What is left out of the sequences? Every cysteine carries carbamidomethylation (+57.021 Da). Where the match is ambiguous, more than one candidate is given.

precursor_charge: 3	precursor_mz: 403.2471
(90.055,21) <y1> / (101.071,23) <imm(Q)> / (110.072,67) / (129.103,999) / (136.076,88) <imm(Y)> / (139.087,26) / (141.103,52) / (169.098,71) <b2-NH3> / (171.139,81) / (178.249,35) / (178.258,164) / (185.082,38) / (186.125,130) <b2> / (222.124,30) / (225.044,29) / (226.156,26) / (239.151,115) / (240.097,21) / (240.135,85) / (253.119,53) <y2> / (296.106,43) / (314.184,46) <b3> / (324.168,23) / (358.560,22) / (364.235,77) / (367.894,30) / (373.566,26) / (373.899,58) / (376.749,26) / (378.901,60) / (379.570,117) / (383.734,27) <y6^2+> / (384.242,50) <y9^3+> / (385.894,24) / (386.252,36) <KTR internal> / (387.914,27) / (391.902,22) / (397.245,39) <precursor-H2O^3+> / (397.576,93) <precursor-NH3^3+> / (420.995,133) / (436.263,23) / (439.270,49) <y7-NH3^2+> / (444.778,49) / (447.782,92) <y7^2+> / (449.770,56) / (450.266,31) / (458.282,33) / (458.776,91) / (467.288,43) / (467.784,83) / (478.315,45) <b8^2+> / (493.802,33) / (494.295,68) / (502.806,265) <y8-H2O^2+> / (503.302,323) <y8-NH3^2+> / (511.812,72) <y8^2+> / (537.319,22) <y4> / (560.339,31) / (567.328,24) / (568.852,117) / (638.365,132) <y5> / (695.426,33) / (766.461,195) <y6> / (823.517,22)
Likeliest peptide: GKQKKTRKYA
Match confidence: 0.99
Modified residues: none
Error: -0.2 ppm
Explained intensity: 37%
Backbone bonds with an ion: 8 of 9
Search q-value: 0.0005
Observed mass: 1206.719 Da
Termini: one end was not made by the enzyme

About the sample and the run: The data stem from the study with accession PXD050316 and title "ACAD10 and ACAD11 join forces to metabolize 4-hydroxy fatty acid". Sample: Homo sapiens. Experimental condition: material: cell lysate affinity pull-down; extract: anti-HA pull-down. The proteins underwent Glu-C digestion. The peptide ions were fragmented by HCD; the mass spectrometer was Orbitrap Fusion Lumos.